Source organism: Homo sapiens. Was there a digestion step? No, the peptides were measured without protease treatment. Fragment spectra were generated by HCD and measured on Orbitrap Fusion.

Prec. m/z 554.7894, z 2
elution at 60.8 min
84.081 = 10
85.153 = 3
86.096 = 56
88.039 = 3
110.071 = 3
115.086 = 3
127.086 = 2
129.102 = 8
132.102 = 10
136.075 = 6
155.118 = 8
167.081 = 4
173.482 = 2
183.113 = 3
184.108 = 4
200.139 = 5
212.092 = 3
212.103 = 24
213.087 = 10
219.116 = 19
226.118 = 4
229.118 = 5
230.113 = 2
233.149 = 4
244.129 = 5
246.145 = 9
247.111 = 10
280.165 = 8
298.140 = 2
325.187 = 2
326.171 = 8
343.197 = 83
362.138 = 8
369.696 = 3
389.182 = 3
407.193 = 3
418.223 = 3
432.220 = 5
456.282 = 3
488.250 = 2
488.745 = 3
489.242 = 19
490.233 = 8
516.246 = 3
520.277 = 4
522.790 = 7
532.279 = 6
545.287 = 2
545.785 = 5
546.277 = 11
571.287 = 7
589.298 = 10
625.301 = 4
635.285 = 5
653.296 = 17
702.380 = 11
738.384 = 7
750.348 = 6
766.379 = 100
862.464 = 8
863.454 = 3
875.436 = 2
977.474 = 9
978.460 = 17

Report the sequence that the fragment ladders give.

A precursor at m/z 554.7894 with charge 2+ means a neutral mass of 1107.564 Da.

y series, reading in from the C-terminus, initial value water plus a proton (19.018):
y1 132.102: +113.084 = L/I
y2 246.145: +114.043 = N
y3 343.197: +97.052 = P
y4 456.282: +113.085 = L/I
y? 862.464: +406.182 = residues not identified by this step
From the final y ion to the whole peptide (MH+): 246.11 = a gap that fits M(+15.99) + V (order open)

b series, N-terminal residue first, counted from a proton (1.007):
b2 247.111: +246.104 = a gap that fits M(+15.99) + V (order open)
b3 362.138: +115.027 = D
b4 490.233: +128.095 = K
b5 653.296: +163.063 = Y
b6 766.379: +113.083 = L/I
b8 977.474: +211.095 = a gap that fits N + P (order open)
Between the last b ion and the whole peptide (MH+ - H2O): 113.09 = L/I

So far the sequence reads (246.104 Da)DKYLPNL, with masses in place of the unread parts. L is written for L/I.

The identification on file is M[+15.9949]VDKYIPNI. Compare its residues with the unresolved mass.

M[+15.9949]V weighs 246.104, for the gap of 246.104.
Whole peptide: calculated 1107.563 Da, measured 1107.564.

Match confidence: 99%
Annotation:
766.379 → b6
343.197 → y3
86.096 → imm. L/I
212.103 → internal PN
219.116 → a2
489.242 → b8^2+
653.296 → b5
702.380 → b6-CH4SO
546.277 → parent-NH3^2+
84.081 → imm. K-NH3
589.298 → b5-CH4SO
132.102 → y1
247.111 → b2
977.474 → b8
246.145 → y2
326.171 → y3-NH3
490.233 → b4
862.464 → y7
362.138 → b3
522.790 → parent-CH4SO^2+
738.384 → a6
136.075 → imm. Y
635.285 → b5-H2O
545.785 → parent-H2O^2+
229.118 → y2-NH3
244.129 → internal DK
432.220 → b7^2+
520.277 → internal DKYI
184.108 → internal PN-CO
625.301 → a5
407.193 → internal DKY
183.113 → b2-CH4SO
456.282 → y4
88.039 → imm. D
298.140 → b3-CH4SO
325.187 → y3-H2O
488.250 → internal YIPN